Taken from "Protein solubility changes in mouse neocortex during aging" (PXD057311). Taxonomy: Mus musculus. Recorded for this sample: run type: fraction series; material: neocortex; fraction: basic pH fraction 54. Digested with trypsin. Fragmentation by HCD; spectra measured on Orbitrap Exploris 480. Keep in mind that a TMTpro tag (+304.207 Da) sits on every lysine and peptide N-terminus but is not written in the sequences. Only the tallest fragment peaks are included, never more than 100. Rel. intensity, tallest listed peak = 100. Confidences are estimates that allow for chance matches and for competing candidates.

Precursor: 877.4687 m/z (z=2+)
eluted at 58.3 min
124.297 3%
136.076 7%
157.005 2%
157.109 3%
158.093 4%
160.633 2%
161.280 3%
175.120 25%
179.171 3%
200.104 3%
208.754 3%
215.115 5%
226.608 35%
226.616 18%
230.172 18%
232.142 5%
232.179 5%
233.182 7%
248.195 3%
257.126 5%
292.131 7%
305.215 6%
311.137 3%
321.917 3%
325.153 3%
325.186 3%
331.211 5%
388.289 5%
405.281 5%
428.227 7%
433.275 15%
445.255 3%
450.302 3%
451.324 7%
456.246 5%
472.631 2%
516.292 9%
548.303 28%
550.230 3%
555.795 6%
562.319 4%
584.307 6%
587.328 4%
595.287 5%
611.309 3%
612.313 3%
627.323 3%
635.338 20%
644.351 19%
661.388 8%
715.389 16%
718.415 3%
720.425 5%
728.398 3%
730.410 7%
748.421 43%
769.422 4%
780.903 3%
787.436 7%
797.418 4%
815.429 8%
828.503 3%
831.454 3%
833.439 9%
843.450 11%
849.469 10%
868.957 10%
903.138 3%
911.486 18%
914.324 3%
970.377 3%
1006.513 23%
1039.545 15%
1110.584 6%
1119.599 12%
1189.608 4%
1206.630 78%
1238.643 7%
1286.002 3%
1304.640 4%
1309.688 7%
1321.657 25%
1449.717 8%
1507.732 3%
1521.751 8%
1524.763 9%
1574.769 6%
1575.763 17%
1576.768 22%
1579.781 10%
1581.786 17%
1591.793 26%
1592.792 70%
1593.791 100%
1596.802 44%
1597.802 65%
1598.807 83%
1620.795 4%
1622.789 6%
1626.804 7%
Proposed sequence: QDSLYQAGAANVGR
ID confidence: 0.99
Next best: n/a
PTMs: only the fixed ones
Calculated mass: 1752.9080 Da
Error: +8.5 ppm
Bonds covered: 13 of 13
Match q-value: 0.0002
Protein match: Protein LRATD1 (Lratd1, Q9D650)
Organism: Mus musculus
Precursor neutral mass: 1752.923 Da
Residues whose order the peaks leave open: none
Ion assignments:
mz,ion
175.120,y1
232.142,y2
331.211,y3
445.255,y4
516.292,y5
587.328,y6
644.351,y7
715.389,y8
843.450,y9
1006.513,y10
1119.599,y11
1206.630,y12
1321.657,y13
433.275,b1
548.303,b2
635.338,b3
748.421,b4
911.486,b5
1039.545,b6
1110.584,b7
1238.643,b9
1309.688,b10
157.109,y1-H2O
158.093,y1-NH3
215.115,y2-NH3
428.227,y4-NH3
627.323,y7-NH3
1189.608,y12-NH3
1304.640,y13-NH3
730.410,b4-H2O
405.281,a1
720.425,a4
868.957,parent-NH3++
200.104,int(AGA)
257.126,int(QAG)
136.076,imm(Y)
305.215,whole tag